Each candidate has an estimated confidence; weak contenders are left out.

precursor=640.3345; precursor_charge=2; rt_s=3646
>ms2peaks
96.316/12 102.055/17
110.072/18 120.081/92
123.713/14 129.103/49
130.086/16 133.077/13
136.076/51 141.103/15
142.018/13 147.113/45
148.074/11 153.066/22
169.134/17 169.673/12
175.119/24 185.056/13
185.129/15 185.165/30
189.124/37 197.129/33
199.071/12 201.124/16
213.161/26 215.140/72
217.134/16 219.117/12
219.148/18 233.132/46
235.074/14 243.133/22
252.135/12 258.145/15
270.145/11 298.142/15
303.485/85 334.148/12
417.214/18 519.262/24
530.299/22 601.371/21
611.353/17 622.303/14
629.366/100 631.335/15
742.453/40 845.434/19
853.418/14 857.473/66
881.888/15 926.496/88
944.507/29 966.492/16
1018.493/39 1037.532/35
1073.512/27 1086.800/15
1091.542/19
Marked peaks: 120.081 is Imm-F | 189.124 is y2 | 217.134 is a2 | 252.135 is int. PAT-H2O | 270.145 is int. PAT | 417.214 is b4 | 530.299 is b5 | 601.371 is a6 | 611.353 is b6-H2O | 629.366 is b6 | 631.335 is prec-H2O^2+ | 742.453 is b7 | 845.434 is y8-H2O | 857.473 is b8 | 926.496 is b9-H2O | 944.507 is b9 | 1091.542 is b10
Candidate peptides:
1. FPATLVLDSM[Oxidation]VA (99%)
PTMs: oxidation on M10
Explained intensity: 38%
Bonds covered: 7 of 11
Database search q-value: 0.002
From protein: Methylthioribose-1-phosphate isomerase (CG11334, Q9V9X4)
Residues: 227-238
Taxon: Drosophila melanogaster
Measured neutral mass: 1278.654 Da
Peptide ends: one end was not made by the enzyme

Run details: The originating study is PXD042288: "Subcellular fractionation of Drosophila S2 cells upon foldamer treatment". Species: Drosophila melanogaster. Recorded for this sample: material: cultured cells; medium: Schneider's Drosophila medium; time: 48 h. For digestion, trypsin was used. Acquisition: HCD on Q Exactive HF.